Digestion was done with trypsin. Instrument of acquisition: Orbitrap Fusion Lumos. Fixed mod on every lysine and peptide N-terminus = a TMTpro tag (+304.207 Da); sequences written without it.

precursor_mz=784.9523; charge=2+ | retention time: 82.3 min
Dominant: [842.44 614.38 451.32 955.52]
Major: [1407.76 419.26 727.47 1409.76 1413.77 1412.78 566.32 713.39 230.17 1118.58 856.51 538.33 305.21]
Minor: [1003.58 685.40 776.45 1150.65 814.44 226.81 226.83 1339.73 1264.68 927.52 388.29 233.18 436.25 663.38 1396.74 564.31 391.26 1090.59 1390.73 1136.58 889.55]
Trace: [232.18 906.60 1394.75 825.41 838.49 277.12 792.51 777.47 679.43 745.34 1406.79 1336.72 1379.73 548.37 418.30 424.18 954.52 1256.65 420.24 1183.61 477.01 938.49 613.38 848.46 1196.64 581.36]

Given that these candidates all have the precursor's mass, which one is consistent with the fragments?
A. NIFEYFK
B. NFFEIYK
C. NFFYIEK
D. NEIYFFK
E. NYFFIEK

(B)

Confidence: 0.99
Assignments:
internal-FE: 277.12
intact tag: 305.21
a_1: 391.26
b_1: 419.26
internal-FFE: 424.18
y_1: 451.32
a_2: 538.33
b_2: 566.32
y_2: 614.38
a_3: 685.40
b_3: 713.39
y_3: 727.47
a_4: 814.44
b_4-NH3: 825.41
y_4-H2O: 838.49
b_4: 842.44
y_4: 856.51
a_5: 927.52
b_5-NH3: 938.49
b_5: 955.52
y_5: 1003.58
a_6: 1090.59
b_6: 1118.58
y_6: 1150.65